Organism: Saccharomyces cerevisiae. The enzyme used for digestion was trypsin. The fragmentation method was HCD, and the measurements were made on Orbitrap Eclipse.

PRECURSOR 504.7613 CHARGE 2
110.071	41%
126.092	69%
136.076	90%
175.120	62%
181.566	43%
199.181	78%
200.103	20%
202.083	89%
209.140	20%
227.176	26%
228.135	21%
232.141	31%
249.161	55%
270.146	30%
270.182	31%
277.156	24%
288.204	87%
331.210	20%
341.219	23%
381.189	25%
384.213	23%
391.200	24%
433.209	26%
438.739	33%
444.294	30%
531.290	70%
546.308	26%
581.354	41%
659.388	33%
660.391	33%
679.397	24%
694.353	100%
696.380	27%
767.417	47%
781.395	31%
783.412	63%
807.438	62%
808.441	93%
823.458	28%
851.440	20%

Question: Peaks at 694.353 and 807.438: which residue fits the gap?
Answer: The gap is 113.085, which matches leucine or isoleucine (L/I), residue mass 113.084.

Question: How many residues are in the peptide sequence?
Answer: 8 residues long.

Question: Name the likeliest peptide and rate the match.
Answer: SNLYQDIR, probability 0.99

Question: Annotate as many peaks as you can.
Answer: y_1 +R at 175.120; y_2 +I at 288.204; y_4 +QD at 531.290; y_5 +Y at 694.353; y_6 +L at 807.438; b_2 +SN at 202.083; internal NLY at 391.200; Y immonium at 136.076

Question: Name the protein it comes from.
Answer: rRNA biogenesis protein RRP36 (RRP36, Q12481), residues 152 to 159.

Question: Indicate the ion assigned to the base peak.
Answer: For m/z 694.353, the assignment is y_5: the last 5 residues (YQDIR), charge 1+.

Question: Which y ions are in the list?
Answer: y1, y2, y4, y5 and y6.

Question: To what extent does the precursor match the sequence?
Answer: Computed m/z 504.7591, giving +4.4 ppm error.